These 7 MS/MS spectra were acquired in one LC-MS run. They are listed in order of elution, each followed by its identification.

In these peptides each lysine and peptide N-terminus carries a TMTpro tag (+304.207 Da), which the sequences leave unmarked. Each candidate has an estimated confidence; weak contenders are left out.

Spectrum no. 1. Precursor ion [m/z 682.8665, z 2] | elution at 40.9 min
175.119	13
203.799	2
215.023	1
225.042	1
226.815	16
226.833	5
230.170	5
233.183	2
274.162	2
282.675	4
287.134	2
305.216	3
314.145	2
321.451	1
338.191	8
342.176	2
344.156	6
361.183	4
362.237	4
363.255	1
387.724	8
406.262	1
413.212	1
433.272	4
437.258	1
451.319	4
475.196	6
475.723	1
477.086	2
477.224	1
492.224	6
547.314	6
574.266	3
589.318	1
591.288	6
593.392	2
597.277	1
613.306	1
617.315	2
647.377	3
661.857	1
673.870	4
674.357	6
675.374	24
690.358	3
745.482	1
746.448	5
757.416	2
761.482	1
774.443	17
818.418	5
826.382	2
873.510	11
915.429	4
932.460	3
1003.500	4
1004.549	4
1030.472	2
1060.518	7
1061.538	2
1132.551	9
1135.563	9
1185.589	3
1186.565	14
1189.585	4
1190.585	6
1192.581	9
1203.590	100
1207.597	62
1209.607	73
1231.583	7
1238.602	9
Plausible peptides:
1) GANQVVMGER: near certain, 99%
Elemental formula: C50[13C]7H98N16[15N]2O18S
Precursor neutral mass: 1363.718 Da
Peak assignments:
175.119: y(1)
361.183: y(3)
492.224: y(4)
591.288: y(5)
690.358: y(6)
818.418: y(7)
932.460: y(8)
1003.500: y(9)
362.237: b(1)
433.272: b(2)
547.314: b(3)
675.374: b(4)
774.443: b(5)
873.510: b(6)
1004.549: b(7)
287.134: y(2)-NH3
344.156: y(3)-NH3
475.196: y(4)-NH3
574.266: y(5)-NH3
915.429: y(8)-NH3
757.416: b(5)-NH3
647.377: a(4)
746.448: a(5)
674.357: p-NH3^2+
314.145: int. ANQ
342.176: int. NQV
413.212: int. ANQV
305.216: cleaved tag

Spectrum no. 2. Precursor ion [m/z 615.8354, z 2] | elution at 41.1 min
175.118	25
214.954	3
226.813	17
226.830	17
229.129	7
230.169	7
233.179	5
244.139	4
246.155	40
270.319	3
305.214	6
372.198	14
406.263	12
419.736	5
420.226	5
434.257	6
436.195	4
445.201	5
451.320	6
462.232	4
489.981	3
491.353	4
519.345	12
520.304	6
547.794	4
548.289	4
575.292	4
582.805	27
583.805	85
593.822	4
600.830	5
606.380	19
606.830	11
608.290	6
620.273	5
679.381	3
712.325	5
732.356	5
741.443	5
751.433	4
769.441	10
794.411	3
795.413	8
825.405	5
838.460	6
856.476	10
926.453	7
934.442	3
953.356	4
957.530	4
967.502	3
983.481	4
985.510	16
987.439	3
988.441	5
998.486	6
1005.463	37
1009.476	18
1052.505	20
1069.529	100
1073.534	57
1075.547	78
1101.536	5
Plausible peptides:
1) TISYSEAR: near certain, 99%
Elemental formula: C47[13C]7H88N12[15N]2O18
Precursor neutral mass: 1229.656 Da
Peak assignments:
175.118: y(1)
246.155: y(2)
462.232: y(4)
712.325: y(6)
825.405: y(7)
406.263: b(1)
519.345: b(2)
606.380: b(3)
769.441: b(4)
856.476: b(5)
985.510: b(6)
229.129: y(2)-NH3
445.201: y(4)-NH3
751.433: b(4)-H2O
838.460: b(5)-H2O
967.502: b(6)-H2O
491.353: a(2)
741.443: a(4)
606.830: p-H2O^2+
305.214: cleaved tag

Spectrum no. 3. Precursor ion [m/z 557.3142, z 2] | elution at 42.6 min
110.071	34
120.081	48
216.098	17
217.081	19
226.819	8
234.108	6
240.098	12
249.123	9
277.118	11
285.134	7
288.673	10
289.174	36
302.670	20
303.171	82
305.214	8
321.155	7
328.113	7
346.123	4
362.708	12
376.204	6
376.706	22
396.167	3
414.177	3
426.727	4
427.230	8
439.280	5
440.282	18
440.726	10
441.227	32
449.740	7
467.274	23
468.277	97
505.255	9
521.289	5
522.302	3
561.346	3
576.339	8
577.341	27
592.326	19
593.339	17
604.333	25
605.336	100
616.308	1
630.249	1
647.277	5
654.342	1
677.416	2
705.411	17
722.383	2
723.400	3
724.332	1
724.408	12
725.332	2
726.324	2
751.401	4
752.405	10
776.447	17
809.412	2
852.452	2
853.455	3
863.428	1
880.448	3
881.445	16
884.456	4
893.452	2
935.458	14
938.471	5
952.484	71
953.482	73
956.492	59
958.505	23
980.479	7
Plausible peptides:
1) SEALAYR: very likely, 90%
Elemental formula: C43[13C]7H81N11[15N]2O15
Precursor neutral mass: 1112.614 Da
Peak assignments:
522.302: y(4)
593.339: y(5)
722.383: y(6)
521.289: b(2)
592.326: b(3)
705.411: b(4)
776.447: b(5)
321.155: y(2)-NH3
677.416: a(4)
305.214: cleaved tag

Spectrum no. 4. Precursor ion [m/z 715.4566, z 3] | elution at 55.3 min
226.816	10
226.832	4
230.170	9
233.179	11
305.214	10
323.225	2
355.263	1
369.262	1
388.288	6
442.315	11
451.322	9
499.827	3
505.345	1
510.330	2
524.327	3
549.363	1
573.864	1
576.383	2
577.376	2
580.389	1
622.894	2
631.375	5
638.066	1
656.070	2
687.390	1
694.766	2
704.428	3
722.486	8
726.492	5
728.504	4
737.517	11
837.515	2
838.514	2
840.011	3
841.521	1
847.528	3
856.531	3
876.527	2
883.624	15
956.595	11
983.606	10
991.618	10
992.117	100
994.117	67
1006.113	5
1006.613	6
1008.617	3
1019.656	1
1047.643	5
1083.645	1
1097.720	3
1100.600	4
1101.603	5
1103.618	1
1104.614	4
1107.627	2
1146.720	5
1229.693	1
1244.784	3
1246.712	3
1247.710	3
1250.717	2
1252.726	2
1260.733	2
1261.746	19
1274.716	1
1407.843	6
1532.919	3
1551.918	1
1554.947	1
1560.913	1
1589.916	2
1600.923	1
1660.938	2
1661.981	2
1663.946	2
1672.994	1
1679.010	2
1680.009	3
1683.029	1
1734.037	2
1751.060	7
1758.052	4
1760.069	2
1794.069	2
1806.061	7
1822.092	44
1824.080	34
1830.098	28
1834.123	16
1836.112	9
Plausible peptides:
1) KYFVDKK: near certain, 99%
Elemental formula: C77[13C]28H170N14[15N]8O23
Precursor neutral mass: 2143.348 Da
Peak assignments:
451.322: y(1)
883.624: y(2)
442.315: y(2)^2+
499.827: y(3)^2+
1097.720: y(4)
549.363: y(4)^2+
1244.784: y(5)
622.894: y(5)^2+
1407.843: y(6)
704.428: y(6)^2+
737.517: b(1)
369.262: b(1)^2+
1047.643: b(3)
524.327: b(3)^2+
1146.720: b(4)
573.864: b(4)^2+
1261.746: b(5)
631.375: b(5)^2+
847.528: b(6)^2+
838.514: b(6)-H2O^2+
1019.656: a(3)
305.214: cleaved tag

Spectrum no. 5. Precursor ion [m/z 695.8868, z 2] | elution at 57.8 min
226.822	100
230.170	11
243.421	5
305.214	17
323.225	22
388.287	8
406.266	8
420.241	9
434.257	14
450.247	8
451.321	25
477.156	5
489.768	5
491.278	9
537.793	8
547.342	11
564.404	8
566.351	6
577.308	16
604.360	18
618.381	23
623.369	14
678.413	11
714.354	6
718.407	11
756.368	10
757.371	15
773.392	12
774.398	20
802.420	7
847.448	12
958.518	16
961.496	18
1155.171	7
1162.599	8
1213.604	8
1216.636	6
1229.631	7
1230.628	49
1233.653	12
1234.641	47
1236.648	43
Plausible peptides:
1) ELAPPEQFR: very likely, 90%
Elemental formula: C57[13C]7H100N14[15N]2O18
Precursor neutral mass: 1389.759 Da
Peak assignments:
450.247: y(3)
773.392: y(6)
434.257: b(1)
547.342: b(2)
618.381: b(3)
756.368: y(6)-NH3
406.266: a(1)
305.214: cleaved tag

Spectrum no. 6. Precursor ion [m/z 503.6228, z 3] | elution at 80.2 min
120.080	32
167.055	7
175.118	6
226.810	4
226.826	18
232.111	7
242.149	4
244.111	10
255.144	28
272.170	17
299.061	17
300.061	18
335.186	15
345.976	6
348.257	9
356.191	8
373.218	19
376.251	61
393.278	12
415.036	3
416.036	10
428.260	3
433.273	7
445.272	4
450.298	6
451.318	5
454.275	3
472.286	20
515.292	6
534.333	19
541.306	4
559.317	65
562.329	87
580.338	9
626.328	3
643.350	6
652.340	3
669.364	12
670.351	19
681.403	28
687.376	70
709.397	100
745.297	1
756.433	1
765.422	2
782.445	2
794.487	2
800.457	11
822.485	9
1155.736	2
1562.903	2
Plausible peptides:
1) AWFIQSVTPR: near certain, 99%
Elemental formula: C65[13C]7H110N16[15N]2O17
Precursor neutral mass: 1507.847 Da
Peak assignments:
175.118: y(1)
272.170: y(2)
373.218: y(3)
472.286: y(4)
559.317: y(5)
687.376: y(6)
800.457: y(7)
376.251: b(1)
562.329: b(2)
709.397: b(3)
822.485: b(4)
255.144: y(2)-NH3
356.191: y(3)-NH3
454.275: y(4)-H2O
541.306: y(5)-H2O
669.364: y(6)-H2O
670.351: y(6)-NH3
335.186: y(6)-H2O^2+
782.445: y(7)-H2O
348.257: a(1)
534.333: a(2)
681.403: a(3)
794.487: a(4)
242.149: int. IQ
120.080: immonium F

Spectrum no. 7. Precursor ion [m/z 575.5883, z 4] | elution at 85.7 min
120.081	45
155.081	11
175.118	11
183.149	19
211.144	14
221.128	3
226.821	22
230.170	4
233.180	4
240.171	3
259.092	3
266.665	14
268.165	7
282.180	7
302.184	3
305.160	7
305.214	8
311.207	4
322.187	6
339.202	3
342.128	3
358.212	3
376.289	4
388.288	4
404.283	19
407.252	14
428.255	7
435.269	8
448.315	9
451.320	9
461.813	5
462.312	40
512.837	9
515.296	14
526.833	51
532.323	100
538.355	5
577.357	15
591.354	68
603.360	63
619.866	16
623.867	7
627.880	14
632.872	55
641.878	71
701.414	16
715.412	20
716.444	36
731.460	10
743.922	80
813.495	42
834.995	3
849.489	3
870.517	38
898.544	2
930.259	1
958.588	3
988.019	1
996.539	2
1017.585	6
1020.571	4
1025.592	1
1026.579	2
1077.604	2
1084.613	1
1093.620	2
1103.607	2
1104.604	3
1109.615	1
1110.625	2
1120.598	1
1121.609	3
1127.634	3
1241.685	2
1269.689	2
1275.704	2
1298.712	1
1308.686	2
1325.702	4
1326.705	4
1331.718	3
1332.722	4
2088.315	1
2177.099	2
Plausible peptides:
1) VSKEETFGPLAPLFR: near certain, 99%
Elemental formula: C95[13C]14H173N21[15N]4O28
Precursor neutral mass: 2298.324 Da
Peak assignments:
175.118: y(1)
322.187: y(2)
435.269: y(3)
532.323: y(4)
266.665: y(4)^2+
603.360: y(5)
302.184: y(5)^2+
716.444: y(6)
813.495: y(7)
407.252: y(7)^2+
870.517: y(8)
1017.585: y(9)
404.283: b(1)
462.312: b(3)^2+
526.833: b(4)^2+
591.354: b(5)^2+
641.878: b(6)^2+
715.412: b(7)^2+
743.922: b(8)^2+
305.160: y(2)-NH3
515.296: y(4)-NH3
632.872: b(6)-H2O^2+
376.289: a(1)
155.081: int. GP
183.149: int. PL-CO
211.144: int. PL
259.092: int. EE
268.165: int. GPL
282.180: int. PLA
339.202: int. GPLA
358.212: int. PLF
120.081: immonium F
305.214: cleaved tag

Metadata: Proteins were cut into peptides with trypsin. Measured on Orbitrap Fusion Lumos.